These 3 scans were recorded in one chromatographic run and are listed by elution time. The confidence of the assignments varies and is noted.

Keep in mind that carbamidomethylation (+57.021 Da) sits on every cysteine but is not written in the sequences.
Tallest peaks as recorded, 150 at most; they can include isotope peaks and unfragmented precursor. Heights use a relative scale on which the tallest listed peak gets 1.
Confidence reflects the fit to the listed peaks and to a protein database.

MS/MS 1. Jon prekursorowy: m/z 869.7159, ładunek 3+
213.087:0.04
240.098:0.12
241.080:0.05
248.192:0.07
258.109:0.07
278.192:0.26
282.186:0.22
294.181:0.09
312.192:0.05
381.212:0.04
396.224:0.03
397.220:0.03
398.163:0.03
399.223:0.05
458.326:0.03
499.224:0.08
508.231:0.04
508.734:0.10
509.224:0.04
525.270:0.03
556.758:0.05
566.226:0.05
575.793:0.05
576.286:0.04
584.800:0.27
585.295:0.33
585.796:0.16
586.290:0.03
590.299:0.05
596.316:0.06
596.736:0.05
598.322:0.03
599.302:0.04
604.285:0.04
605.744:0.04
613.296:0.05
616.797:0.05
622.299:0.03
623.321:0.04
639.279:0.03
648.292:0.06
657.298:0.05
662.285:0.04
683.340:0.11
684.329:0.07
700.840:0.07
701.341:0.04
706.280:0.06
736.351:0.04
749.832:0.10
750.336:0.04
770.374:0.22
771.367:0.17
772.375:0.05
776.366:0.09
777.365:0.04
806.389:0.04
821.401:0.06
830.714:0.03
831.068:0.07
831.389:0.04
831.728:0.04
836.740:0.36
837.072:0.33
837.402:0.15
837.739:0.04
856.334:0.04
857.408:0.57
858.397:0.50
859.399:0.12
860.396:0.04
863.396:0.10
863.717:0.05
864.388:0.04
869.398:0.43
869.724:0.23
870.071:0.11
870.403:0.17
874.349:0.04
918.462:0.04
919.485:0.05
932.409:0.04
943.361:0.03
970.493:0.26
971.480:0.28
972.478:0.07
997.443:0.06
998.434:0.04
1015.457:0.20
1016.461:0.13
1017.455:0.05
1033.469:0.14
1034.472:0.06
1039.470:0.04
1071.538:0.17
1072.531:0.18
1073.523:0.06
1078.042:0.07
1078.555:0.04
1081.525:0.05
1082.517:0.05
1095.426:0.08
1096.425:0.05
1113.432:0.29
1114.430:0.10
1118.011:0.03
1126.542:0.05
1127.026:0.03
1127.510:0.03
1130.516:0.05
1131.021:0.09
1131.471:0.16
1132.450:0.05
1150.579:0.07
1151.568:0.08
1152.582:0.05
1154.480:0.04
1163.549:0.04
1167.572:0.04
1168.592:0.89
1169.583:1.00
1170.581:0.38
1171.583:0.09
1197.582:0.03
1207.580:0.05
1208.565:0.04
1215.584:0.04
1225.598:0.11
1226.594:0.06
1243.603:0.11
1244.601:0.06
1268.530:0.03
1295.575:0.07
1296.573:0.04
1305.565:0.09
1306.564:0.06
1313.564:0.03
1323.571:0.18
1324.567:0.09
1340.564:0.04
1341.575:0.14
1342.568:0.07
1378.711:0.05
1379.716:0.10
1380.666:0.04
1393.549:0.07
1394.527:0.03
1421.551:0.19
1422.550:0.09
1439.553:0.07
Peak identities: 282.186 (y(2) +TR(+6.02)), 525.270 (y(4) +EN), 596.316 (y(5) +A), 683.340 (y(6) +S), 770.374 (y(7) +S), 857.408 (y(8) +S), 970.493 (y(9) +I), 1071.538 (y(10) +T), 1168.592 (y(11) +P), 584.800 (y(11)^2+), 258.109 (b(2) +EQ), 874.349 (b(7)), 1439.553 (b(12)), 1150.579 (y(11)-18), 1151.568 (y(11)-17), 575.793 (y(11)-18^2+), 576.286 (y(11)-17^2+), 771.367 (y(14)-18^2+), 858.397 (y(16)-18^2+), 1126.542 (y(21)-98^2+), 240.098 (b(2)-18), 241.080 (b(2)-17), 398.163 (b(4)-98), 776.366 (b(7)-98), 856.334 (b(7)-18), 863.396 (b(8)-98), 943.361 (b(8)-18), 566.226 (b(10)-98^2+), 1341.575 (b(12)-98), 1421.551 (b(12)-18), 1154.480 (b(21)-18^2+), 863.717 (p-18^3+), 869.724 (p^3+), 294.181 (internal-LPT-18), 312.192 (internal-LPT), 399.223 (internal-PTIS), 777.365 (b(7)-98 isotope), 1342.568 (b(12)-98 isotope), 1422.550 (b(12)-18 isotope)
Possible sequences:
1) EQGT(+79.97)ESR(+6.02)SST(+79.97)PLPTISSSAENTR(+6.02), 30%
2) EQGTES(+79.97)R(+6.02)SST(+79.97)PLPTISSSAENTR(+6.02), 20%
3) EQGT(+79.97)ESR(+6.02)SS(+79.97)TPLPTISSSAENTR(+6.02), 15%
4) EQGTES(+79.97)R(+6.02)SS(+79.97)TPLPTISSSAENTR(+6.02), 10%
5) something unlisted, 25%
The doubt is over which residue is modified.
Precursor neutral mass: 2606.126 Da

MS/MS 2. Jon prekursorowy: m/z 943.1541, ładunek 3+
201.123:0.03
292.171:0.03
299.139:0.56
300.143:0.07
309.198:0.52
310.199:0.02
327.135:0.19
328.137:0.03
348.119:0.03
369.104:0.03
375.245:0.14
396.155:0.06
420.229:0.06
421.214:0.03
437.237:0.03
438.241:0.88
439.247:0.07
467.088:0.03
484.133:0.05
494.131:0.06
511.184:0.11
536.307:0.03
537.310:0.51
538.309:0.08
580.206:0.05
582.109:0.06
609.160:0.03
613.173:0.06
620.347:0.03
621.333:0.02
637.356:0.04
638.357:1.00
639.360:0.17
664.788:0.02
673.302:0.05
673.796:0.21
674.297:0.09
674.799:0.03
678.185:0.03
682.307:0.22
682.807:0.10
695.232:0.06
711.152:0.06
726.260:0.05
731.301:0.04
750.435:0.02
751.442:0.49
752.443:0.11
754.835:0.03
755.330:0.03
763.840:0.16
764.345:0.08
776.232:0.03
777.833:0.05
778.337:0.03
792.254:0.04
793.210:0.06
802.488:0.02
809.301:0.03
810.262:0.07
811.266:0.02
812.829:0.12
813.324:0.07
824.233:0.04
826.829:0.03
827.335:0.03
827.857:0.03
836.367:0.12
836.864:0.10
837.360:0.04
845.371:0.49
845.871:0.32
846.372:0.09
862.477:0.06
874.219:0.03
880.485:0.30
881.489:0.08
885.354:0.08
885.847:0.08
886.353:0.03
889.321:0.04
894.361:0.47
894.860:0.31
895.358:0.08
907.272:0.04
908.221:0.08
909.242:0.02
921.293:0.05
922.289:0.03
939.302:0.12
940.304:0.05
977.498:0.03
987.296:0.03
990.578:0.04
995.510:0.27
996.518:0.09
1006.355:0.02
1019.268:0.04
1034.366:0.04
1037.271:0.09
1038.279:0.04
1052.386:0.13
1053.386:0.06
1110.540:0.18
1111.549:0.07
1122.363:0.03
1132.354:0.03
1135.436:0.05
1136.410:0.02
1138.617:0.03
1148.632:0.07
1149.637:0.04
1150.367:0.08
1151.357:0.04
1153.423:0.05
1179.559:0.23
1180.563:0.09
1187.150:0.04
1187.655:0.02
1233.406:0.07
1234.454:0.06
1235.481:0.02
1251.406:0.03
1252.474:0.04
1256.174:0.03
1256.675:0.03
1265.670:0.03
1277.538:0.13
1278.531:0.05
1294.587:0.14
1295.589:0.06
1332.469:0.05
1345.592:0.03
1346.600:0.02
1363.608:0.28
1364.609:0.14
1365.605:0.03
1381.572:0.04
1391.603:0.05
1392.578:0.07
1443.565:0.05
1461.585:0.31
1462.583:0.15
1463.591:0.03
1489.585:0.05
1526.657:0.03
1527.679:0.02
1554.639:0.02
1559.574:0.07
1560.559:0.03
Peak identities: none made
Possible sequences: unassigned
Precursor neutral mass: 2826.440 Da

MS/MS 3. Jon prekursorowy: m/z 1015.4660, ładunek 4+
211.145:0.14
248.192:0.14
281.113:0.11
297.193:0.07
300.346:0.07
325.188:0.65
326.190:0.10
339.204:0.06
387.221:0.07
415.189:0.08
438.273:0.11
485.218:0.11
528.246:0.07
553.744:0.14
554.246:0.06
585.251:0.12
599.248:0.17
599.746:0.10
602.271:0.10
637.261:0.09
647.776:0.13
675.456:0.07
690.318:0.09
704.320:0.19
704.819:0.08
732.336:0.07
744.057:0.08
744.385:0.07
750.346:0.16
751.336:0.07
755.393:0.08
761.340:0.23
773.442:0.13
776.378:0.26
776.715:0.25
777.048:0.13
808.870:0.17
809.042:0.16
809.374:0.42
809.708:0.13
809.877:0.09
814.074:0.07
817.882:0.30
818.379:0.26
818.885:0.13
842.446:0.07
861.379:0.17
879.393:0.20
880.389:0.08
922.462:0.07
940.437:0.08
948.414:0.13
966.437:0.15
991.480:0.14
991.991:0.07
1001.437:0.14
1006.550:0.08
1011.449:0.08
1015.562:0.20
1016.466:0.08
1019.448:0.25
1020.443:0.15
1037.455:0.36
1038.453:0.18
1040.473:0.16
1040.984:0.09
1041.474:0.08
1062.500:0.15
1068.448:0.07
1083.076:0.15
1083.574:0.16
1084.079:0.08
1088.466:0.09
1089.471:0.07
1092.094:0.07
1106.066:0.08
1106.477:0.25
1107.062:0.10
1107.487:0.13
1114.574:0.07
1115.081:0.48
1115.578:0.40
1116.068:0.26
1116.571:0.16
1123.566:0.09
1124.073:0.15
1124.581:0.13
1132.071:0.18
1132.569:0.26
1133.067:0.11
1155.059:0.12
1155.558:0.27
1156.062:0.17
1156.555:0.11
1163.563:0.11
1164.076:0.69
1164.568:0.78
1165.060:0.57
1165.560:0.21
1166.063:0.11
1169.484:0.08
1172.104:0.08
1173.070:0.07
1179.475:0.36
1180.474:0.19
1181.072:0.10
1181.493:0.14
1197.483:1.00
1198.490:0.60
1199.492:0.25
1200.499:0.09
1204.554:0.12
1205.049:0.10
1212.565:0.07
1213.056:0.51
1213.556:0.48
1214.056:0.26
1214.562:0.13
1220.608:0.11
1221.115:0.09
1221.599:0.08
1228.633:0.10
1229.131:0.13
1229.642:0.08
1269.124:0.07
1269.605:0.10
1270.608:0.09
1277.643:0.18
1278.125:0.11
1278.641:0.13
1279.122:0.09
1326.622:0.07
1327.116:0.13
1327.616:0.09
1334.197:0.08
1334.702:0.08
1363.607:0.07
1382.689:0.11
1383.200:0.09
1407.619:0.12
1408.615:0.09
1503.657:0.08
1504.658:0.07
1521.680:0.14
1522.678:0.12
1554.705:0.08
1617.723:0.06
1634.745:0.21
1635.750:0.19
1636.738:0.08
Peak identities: 248.192 (y(2) +PK(+4.03)), 415.189 (y(3) +S(+79.97)), 773.442 (y(6) +PVR(+6.02)), 387.221 (y(6)^2+), 940.437 (y(7) +S(+79.97)), 1363.607 (y(10) +M(+15.99)YL), 861.379 (y(14)^2+), 1213.056 (y(20)^2+), 809.042 (y(20)^3+), 1269.605 (y(21)^2+ +L), 1326.622 (y(22)^2+ +N), 922.462 (y(23)^3+ +L), 637.261 (b(6)), 750.346 (b(7) +L), 879.393 (b(8) +E), 966.437 (b(9) +S), 1037.455 (b(10) +A), 1197.483 (b(11) +C), 599.248 (b(11)^2+), 647.776 (b(12)^2+ +P), 1407.619 (b(13) +L), 704.320 (b(13)^2+), 1521.680 (b(14) +N), 761.340 (b(14)^2+), 1634.745 (b(15) +L), 817.882 (b(15)^2+), 948.414 (b(26)^3+), 1503.657 (b(27)^2+ +Y), 1040.473 (b(28)^3+ +L), 675.456 (y(6)-98), 842.446 (y(7)-98), 1164.076 (y(20)-98^2+), 1204.554 (y(20)-17^2+), 1220.608 (y(21)-98^2+), 1277.643 (y(22)-98^2+), 1334.197 (y(23)-98^2+), 1382.689 (y(24)-98^2+), 732.336 (b(7)-18), 1019.448 (b(10)-18), 1179.475 (b(11)-18), 1617.723 (b(15)-17), 808.870 (b(15)-18^2+), 809.374 (b(15)-17^2+), 211.145 (internal-PL), 325.188 (internal-PLN), 339.204 (internal-PLQ), 438.273 (internal-PLNL), 485.218 (internal-CPLN), 326.190 (internal-PLN isotope), 599.746 (b(11)^2+ isotope), 704.819 (b(13)^2+ isotope), 809.877 (b(15)-17^2+ isotope), 818.379 (b(15)^2+ isotope), 818.885 (b(15)^2+ 2nd isotope), 880.389 (b(8) isotope), 1020.443 (b(10)-18 isotope), 1038.453 (b(10) isotope), 1164.568 (y(20)-98^2+ isotope), 1165.060 (y(20)-98^2+ 2nd isotope), 1165.560 (y(20)-98^2+ 3rd isotope), 1180.474 (b(11)-18 isotope), 1198.490 (b(11) isotope), 1199.492 (b(11) 2nd isotope), 1200.499 (b(11) 3rd isotope), 1205.049 (y(20)-17^2+ isotope), 1213.556 (y(20)^2+ isotope), 1214.056 (y(20)^2+ 2nd isotope), 1214.562 (y(20)^2+ 3rd isotope), 1221.115 (y(21)-98^2+ isotope), 1327.116 (y(22)^2+ isotope), 1327.616 (y(22)^2+ 2nd isotope), 1334.702 (y(23)-98^2+ isotope), 1383.200 (y(24)-98^2+ isotope), 1408.615 (b(13) isotope), 1522.678 (b(14) isotope), 1635.750 (b(15) isotope)
Possible sequences:
1) EGPTDHLESACPLNLPLQNNHTAADM(+15.99)YLS(+79.97)PVR(+6.02)S(+79.97)PK(+4.03), 95%
Error: -0.0 ppm; Backbone bonds with an ion: 18 of 34; Precursor neutral mass: 4057.835 Da

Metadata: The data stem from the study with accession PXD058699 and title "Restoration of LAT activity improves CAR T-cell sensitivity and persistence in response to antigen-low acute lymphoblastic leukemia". Organism of origin: Homo sapiens. Experimental condition: strain: Jurkat (CD22BBz CAR clone) co-incubated with NALM6; material: cells; time: 15 min co-incubation; extract: phosphopeptides (TiO2 and Fe-NTA enrichment); fraction: high pH fraction 6. Peptides were generated by digestion with trypsin. Fragmentation was carried out by HCD, with Q Exactive HF-X as the instrument.